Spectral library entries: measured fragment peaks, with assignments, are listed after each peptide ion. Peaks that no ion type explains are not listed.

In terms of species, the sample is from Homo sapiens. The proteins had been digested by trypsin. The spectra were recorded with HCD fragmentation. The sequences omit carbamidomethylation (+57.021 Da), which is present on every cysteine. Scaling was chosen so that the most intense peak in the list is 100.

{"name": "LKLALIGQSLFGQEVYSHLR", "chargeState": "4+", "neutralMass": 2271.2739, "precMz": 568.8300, "msms": [[101.071, 18, "imm Q"], [110.071, 17, "imm H"], [120.081, 100, "imm F"], [136.076, 38, "imm Y"], [143.118, 22, "internal-IG-CO"], [157.133, 13, "internal-LA-CO"], [158.092, 6, "y1-NH3"], [171.113, 10, "internal-IG"], [173.128, 32, "internal-SL-CO"], [175.119, 27, "y1"], [183.113, 9, "internal-SL-H2O"], [185.128, 14, "internal-LA"], [186.087, 31, "internal-GQ"], [201.123, 17, "internal-SL"], [216.098, 4, "internal-QS"], [225.098, 6, "internal-SH"], [242.185, 6, "b2"], [255.108, 11, "internal-GQS-H2O"], [273.118, 5, "internal-GQS"], [288.202, 11, "y2"], [298.212, 11, "internal-LAL"], [315.128, 13, "internal-GQE"], [333.155, 9, "internal-FGQ"], [338.183, 4, "y5++"], [425.260, 13, "y3"], [426.306, 13, "b4"], [507.258, 9, "y8-H2O++"], [512.293, 39, "y4"], [539.388, 17, "b5"], [544.774, 15, "y9++"], [618.307, 16, "y10++"], [652.472, 12, "b6"], [675.355, 82, "y5"], [774.421, 39, "y6"], [903.467, 37, "y7"], [1031.511, 5, "y8"], [1071.509, 4, "y9-NH3"], [1088.548, 22, "y9"], [1235.617, 12, "y10"]]}
Assignment confidence: probable, 90%

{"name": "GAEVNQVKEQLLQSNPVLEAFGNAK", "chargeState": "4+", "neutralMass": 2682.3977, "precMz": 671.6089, "msms": [[101.071, 33, "a2"], [102.055, 15, "imm E"], [120.081, 100, "imm F"], [129.066, 24, "b2"], [129.102, 64, "y1-H2O"], [130.086, 12, "y1-NH3"], [147.113, 15, "y1"], [200.139, 12, "y2-H2O"], [201.123, 17, "y2-NH3"], [240.098, 5, "b3-H2O"], [243.108, 17, "internal-GNA"], [258.108, 22, "b3"], [311.171, 9, "internal-NPV"], [329.181, 4, "internal-LQS"], [332.193, 5, "y3"], [372.186, 5, "y4-NH3"], [389.214, 20, "y4"], [442.265, 11, "internal-LLQS"], [536.287, 17, "y5"], [542.279, 10, "b10++"], [607.318, 22, "y6"], [698.350, 4, "b7"], [736.362, 22, "y7"], [849.445, 40, "y8"], [1196.624, 5, "b11"]]}
Assignment confidence: confident, 99%

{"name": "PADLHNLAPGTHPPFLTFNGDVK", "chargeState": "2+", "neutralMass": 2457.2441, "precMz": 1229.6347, "msms": [[110.072, 10, "imm H"], [246.181, 10, "y2"], [252.110, 11, "internal-HN"], [284.124, 19, "b3"], [365.193, 12, "internal-LHN"], [369.213, 7, "a4"], [397.208, 11, "b4"], [418.229, 7, "y4"], [436.229, 11, "internal-HNLA"], [506.274, 19, "a5"], [532.277, 11, "y5"], [534.268, 32, "b5"], [535.279, 8, "b11-H2O++"], [631.286, 12, "b6-NH3"], [648.310, 46, "b6"], [679.339, 11, "y6"], [733.399, 12, "a7"], [743.381, 6, "b7-H2O"], [744.367, 10, "b7-NH3"], [761.393, 51, "b7"], [780.392, 13, "y7"], [804.435, 12, "a8"], [814.421, 12, "b8-H2O"], [815.408, 19, "b8-NH3"], [832.431, 100, "b8"], [893.477, 7, "y8"], [1031.531, 12, "y19++"], [1088.072, 14, "y20++"], [1088.569, 24, "y20++ M+1"], [1098.538, 7, "b21-NH3++"], [1107.049, 23, "b21++"], [1107.543, 45, "b21++ M+1"], [1137.604, 9, "y10"], [1156.585, 10, "b22++"], [1206.604, 10, "b12-H2O"], [1217.636, 9, "y11-NH3"], [1220.641, 16, "prec-H2O++"], [1221.130, 36, "prec-NH3++"], [1224.612, 38, "b12"], [1234.648, 87, "y11"], [1371.707, 7, "y12"], [1609.817, 15, "y15-NH3"], [1626.832, 66, "y15"], [1679.871, 11, "y16-H2O"], [1680.854, 8, "y16-NH3"], [1697.883, 18, "y16"], [1925.017, 8, "y18"]]}
Assignment confidence: confident, 99%